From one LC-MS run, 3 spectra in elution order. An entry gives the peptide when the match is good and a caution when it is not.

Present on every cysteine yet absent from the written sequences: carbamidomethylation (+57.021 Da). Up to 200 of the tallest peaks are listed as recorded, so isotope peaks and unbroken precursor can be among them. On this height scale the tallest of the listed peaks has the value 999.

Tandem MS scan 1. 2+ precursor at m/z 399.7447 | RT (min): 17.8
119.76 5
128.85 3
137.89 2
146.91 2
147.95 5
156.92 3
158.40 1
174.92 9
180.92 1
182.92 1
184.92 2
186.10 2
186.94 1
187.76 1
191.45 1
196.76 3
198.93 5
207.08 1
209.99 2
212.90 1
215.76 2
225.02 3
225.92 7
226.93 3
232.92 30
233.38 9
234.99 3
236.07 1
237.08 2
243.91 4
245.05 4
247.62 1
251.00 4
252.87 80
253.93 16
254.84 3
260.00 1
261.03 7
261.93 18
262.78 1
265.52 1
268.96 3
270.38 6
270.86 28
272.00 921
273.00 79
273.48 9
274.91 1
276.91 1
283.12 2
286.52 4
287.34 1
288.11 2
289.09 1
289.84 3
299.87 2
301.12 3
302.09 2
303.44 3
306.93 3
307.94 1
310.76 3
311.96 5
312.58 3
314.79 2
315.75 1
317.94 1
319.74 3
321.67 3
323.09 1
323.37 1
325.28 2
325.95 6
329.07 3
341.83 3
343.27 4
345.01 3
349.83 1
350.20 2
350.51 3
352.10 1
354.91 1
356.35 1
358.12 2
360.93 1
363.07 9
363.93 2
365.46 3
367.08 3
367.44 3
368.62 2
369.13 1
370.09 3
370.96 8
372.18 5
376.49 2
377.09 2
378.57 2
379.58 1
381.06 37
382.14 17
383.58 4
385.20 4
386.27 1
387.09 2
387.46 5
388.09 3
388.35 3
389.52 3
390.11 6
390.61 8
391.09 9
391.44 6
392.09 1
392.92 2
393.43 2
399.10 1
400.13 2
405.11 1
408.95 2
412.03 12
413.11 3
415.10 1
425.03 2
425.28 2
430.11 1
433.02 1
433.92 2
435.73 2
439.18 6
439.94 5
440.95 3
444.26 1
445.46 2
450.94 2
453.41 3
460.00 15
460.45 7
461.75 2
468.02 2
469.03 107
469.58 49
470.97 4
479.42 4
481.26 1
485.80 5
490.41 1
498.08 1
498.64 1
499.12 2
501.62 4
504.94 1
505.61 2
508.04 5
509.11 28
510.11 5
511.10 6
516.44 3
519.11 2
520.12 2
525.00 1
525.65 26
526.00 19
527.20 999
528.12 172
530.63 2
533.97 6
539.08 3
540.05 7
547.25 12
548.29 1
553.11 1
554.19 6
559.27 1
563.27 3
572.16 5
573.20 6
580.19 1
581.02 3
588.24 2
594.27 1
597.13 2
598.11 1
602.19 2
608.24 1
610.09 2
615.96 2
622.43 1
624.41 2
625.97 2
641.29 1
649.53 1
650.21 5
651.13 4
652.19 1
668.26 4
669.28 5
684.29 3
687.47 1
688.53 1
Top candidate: no reliable match

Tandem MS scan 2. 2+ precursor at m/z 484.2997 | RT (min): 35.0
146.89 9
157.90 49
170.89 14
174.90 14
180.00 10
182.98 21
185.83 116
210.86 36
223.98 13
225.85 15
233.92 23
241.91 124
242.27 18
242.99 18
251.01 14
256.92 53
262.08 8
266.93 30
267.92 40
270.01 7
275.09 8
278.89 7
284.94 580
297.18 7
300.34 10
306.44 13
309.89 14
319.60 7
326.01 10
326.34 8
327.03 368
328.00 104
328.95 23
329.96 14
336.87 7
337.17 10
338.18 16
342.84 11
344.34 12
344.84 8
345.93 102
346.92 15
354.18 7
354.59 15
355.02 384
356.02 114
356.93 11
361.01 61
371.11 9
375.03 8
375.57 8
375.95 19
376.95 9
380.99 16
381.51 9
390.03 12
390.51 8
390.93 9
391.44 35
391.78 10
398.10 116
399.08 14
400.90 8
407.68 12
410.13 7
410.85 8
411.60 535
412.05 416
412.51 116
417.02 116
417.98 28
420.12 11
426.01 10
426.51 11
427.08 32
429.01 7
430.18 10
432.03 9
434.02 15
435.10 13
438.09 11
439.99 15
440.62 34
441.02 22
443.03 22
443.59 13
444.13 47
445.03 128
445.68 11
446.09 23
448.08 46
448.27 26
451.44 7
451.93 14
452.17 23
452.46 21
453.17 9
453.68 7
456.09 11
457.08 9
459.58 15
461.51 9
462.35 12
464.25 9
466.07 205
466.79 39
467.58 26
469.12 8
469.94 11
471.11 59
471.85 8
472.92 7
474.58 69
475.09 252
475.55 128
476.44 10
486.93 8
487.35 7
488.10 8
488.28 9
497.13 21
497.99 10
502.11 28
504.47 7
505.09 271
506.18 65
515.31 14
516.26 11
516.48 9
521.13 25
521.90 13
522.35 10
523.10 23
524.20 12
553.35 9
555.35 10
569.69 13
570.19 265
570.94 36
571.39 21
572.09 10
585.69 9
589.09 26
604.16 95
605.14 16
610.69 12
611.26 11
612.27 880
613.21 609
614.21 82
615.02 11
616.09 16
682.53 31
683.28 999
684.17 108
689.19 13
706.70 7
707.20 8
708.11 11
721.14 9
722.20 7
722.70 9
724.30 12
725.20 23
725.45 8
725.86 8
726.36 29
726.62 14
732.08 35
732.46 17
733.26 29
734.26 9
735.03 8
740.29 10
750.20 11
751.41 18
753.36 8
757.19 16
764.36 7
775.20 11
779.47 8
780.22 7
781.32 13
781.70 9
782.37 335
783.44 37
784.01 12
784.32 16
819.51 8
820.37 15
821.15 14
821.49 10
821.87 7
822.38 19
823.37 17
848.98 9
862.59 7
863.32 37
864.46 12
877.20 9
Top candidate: NAVIVPVGAK, 30% / none of these, 70%
Marked peaks:
mz,ion
157.90,a2+
185.83,b2+
266.93,b3-H2O+
267.92,b3-NH3+
284.94,b3+
398.10,b4+
399.08,b4+ 13C
471.11,y5+
475.09,parent-H2O++
497.13,b5+
570.19,y6+
683.28,y7+
684.17,y7+ 13C
782.37,y8+
783.44,y8+ 13C

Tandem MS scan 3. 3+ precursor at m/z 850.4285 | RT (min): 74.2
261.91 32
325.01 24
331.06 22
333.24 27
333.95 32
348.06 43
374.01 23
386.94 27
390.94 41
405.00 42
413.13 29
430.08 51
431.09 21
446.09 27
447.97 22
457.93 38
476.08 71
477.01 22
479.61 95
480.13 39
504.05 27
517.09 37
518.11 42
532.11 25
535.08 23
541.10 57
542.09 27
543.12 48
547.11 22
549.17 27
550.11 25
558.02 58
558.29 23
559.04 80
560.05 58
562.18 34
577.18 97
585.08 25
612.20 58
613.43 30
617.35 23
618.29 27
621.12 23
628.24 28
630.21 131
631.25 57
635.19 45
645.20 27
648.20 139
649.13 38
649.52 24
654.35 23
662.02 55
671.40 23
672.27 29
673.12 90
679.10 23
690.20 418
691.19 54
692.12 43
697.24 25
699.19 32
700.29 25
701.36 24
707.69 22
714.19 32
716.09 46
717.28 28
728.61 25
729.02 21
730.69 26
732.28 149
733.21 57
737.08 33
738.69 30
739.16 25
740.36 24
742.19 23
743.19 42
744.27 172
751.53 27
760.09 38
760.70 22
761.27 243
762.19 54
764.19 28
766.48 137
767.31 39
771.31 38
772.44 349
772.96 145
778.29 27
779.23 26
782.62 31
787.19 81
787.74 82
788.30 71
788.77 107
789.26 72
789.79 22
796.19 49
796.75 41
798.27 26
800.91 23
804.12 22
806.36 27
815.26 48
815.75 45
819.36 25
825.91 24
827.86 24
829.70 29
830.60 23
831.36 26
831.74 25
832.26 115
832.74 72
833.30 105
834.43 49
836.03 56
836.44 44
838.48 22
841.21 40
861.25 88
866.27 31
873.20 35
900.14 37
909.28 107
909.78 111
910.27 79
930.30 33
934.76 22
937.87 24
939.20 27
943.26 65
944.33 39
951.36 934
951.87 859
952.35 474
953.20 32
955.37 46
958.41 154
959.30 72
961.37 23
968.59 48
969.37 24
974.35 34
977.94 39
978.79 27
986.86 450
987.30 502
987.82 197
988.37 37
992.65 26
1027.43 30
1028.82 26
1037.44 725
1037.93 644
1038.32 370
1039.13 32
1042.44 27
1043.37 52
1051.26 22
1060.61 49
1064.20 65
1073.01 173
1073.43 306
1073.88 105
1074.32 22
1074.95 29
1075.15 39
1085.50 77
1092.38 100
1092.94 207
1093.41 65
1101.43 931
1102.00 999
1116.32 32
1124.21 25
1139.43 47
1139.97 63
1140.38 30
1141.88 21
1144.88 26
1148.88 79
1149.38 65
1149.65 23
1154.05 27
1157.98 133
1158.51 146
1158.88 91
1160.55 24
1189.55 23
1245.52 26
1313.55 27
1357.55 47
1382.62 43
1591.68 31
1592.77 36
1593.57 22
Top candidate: SFIGATAPLDGHPDVLPGGEAVADSR, 90%
Marked peaks:
mz,ion
479.61,y10++
577.18,b6+
618.29,y6+
630.21,b7-H2O+
631.25,b7-H2O+ 13C
648.20,b7+
649.13,b7+ 13C
690.20,b14++
772.44,y24+++
787.74,b16-H2O++
788.77,y16++
861.25,y9+
951.36,y19++
958.41,y10+
959.30,y10+ 13C
987.30,y20++
1037.44,y21++
1073.43,y22++
1092.94,y23-H2O++ or y23-NH3++
1102.00,y23++
1158.51,y24++
1382.62,y14+

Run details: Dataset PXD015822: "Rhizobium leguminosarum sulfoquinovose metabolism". Sampled organism(s): Rhizobium cf. leguminosarum. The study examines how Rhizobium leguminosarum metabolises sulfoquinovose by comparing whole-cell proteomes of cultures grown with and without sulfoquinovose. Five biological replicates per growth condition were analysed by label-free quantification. Experimental condition: material: whole cell lysate; treatment: sulfoquinovose. Proteins were cut into peptides with trypsin. Fragmentation was carried out by CID, with LTQ Orbitrap Elite as the instrument. Low-resolution MS/MS; allow 0.5 m/z on fragment masses.